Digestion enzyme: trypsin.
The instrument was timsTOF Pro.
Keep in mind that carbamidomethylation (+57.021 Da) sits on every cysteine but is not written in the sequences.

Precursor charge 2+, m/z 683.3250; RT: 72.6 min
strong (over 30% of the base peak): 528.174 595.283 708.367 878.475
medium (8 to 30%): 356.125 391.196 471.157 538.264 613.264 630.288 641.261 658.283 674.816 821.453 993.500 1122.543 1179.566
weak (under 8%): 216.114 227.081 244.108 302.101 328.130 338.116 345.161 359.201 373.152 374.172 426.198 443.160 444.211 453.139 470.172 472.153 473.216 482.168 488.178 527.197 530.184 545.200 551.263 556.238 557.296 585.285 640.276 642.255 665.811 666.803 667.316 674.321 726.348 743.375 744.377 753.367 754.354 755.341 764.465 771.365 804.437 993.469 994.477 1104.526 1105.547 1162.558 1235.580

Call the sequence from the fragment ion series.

The neutral mass of the precursor (m/z 683.3250, 2+) is 1364.635 Da.

With water plus a proton (19.018) as the starting point, the y ladder from the C-terminus reads:
y? 391.196: +372.178 = possibly W + W
y? 538.264: +147.068 = F
y? 595.283: +57.019 = G
y? 708.367: +113.084 = L/I
y? 821.453: +113.086 = L/I
y? 878.475: +57.022 = G
y? 993.500: +115.025 = D
y? 1122.543: +129.043 = E
y? 1179.566: +57.023 = G
From the final y ion to the full peptide (MH+): 186.08 = W

b-ion ladder, read starting at the N-terminus, from a single proton (1.007):
b2 244.108: +243.101 = a gap, perhaps D + Q, or E + N, or G + W
b3 373.152: +129.044 = E
b4 488.178: +115.026 = D
b5 545.200: +57.022 = G
b6 658.283: +113.083 = L/I
b7 771.365: +113.082 = L/I

Together the steps give WGEDGLLGF<gap 372.178>, with each open stretch written as its mass. Any L could be I.

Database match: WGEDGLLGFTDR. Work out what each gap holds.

The gap of 372.178 is TDR, calculated 372.176.
The whole peptide comes to 1364.636 Da, against 1364.635 measured.

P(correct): 99%
Explained peaks:
y3 391.196
y4 538.264
y5 595.283
y6 708.367
y7 821.453
y8 878.475
y9 993.500
y10 1122.543
y11 1179.566
b2 244.108
b3 373.152
b4 488.178
b5 545.200
b6 658.283
b7 771.365
y10-H2O 1104.526
b4-H2O 470.172
b6-H2O 640.276
a2 216.114
a6 630.288
a7 743.375
prec-H2O 2+ 674.321
prec-NH3 2+ 674.816
internal GED 302.101